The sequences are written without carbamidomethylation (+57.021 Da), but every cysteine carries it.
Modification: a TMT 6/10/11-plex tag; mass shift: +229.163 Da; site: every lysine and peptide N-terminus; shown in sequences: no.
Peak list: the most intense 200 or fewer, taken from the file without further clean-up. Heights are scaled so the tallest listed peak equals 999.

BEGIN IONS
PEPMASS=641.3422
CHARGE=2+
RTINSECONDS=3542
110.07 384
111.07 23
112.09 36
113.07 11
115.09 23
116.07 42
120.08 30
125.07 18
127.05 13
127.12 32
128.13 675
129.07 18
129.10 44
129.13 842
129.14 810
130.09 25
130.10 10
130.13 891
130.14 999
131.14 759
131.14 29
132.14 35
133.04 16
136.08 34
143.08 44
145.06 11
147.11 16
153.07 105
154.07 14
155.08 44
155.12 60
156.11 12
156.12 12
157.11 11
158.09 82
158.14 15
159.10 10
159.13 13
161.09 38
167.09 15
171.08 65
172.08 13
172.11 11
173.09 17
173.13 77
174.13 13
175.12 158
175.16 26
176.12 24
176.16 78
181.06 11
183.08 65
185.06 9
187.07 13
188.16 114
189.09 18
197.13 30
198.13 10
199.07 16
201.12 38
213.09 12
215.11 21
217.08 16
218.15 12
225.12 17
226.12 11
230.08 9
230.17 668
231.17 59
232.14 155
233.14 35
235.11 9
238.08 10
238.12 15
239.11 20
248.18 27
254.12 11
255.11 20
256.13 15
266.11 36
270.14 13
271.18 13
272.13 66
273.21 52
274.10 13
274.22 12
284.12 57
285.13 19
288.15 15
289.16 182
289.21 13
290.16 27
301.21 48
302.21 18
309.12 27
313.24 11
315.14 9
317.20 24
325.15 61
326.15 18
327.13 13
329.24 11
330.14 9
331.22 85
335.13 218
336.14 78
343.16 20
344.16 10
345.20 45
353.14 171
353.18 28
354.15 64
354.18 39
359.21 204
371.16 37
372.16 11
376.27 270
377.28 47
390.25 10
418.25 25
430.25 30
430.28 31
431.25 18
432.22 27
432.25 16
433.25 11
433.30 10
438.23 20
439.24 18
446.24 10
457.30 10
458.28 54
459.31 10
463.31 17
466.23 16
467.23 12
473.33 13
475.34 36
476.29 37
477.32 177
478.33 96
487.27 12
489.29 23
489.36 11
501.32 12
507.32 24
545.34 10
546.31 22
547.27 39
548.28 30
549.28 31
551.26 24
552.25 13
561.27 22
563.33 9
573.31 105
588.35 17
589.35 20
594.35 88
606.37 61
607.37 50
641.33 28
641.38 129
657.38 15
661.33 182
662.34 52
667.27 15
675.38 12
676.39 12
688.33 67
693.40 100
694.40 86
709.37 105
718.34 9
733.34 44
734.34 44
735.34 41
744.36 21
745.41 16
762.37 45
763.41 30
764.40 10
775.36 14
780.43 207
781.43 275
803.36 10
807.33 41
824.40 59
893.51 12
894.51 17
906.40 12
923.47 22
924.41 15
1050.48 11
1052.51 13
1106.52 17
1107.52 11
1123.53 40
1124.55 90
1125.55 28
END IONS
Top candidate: EVN[Deamidated]DSMK
Match probability: 99%
PTMs: deamidation on N3
Molecular formula: C48[13C]8H94N10[15N]2O19S
Precursor mass error: +0.8 ppm
Intensity explained: 51%
Species: Homo sapiens
Ions assigned:
127.12,reporter
128.13,reporter
129.13,reporter
129.14,reporter
130.13,reporter
130.14,reporter
131.14,reporter
131.14,reporter
132.14,reporter iso1
230.17,whole tag
231.17,whole tag iso1
331.22,a1+
359.21,b1+
376.27,y1+
377.28,y1+ iso1
430.28,a2+
458.28,b2+
507.32,y2+
573.31,b3+
594.35,y3+
688.33,b4+
709.37,y4+
775.36,b5+
824.40,y5+
906.40,b6+
923.47,y6+

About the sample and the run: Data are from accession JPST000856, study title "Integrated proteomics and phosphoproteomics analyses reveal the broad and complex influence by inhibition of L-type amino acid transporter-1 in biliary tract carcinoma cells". The biological material was derived from Homo sapiens. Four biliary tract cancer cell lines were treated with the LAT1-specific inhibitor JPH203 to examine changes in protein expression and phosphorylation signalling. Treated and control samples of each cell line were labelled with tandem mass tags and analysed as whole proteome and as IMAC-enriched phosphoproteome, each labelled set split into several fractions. Conditions of this sample: strain: KKU-100; material: biliary tract cancer cells; extract: whole proteome. Protein digestion was performed with trypsin. Instrument for these spectra: Q Exactive.